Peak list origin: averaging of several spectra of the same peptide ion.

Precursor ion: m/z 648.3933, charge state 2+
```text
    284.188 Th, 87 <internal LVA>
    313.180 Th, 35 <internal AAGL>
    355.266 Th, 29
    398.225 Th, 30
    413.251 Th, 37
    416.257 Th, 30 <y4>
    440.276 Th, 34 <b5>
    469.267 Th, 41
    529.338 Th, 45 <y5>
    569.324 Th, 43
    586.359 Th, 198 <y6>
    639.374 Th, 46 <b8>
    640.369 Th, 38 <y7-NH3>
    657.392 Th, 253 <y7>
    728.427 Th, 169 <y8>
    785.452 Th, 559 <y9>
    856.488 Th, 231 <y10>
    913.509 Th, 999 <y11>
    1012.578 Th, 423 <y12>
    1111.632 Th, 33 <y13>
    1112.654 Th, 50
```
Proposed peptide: LAVVGAGAAGLVAAR
Confidence: almost certain
Mods: none | Calculated mass: 1294.7721 Da | Share of listed intensity explained: 93% | Cleavages seen: 10 of 14 | Stretches of unproven order: L1-A2, V12-R15

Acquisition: Species sampled: Zea mays. Precursor fragmentation: CID.